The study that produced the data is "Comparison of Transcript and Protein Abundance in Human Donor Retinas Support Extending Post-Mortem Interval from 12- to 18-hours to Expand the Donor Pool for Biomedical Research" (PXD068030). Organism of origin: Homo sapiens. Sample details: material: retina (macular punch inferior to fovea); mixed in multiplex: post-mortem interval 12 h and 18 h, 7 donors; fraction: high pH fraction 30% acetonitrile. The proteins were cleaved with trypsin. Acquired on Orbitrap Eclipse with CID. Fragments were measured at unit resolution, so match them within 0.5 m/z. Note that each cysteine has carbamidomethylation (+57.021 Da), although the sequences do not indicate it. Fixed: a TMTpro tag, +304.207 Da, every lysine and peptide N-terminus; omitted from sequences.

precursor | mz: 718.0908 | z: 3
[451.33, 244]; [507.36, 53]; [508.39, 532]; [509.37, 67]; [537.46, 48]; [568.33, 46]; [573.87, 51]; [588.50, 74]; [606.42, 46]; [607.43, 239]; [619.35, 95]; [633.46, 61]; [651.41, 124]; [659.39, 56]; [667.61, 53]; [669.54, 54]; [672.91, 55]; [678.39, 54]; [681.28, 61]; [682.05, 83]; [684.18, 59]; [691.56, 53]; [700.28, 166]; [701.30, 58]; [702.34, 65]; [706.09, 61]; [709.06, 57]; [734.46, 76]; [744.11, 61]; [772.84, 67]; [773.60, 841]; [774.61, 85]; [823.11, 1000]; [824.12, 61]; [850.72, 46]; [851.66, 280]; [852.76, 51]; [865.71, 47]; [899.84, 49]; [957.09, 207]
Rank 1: QSITPIEIDMIVGK
Probability correct: 90%
PTMs: only the fixed ones
Formula: C84[13C]14H168N18[15N]4O28S
Monoisotopic mass: 2151.2470 Da
Intensity explained: 64%
Bond coverage: 7 of 13
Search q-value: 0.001
Source protein: Profilin-2 (PFN2, P35080)
Location: 41-54
Protein's organism: Homo sapiens
Order not fixed by the main ion series: Q1-I3, P5-E7, I8-D9, M10-I11
Interpreted peaks:
451.33: y(1)
508.39: y(2)
607.43: y(3)
633.46: b(3)
734.46: b(4)
537.46: b(7)^2
651.41: b(9)^2
773.60: b(11)^2
823.11: b(12)^2
851.66: y(5) or b(13)^2
509.37: y(2) isotope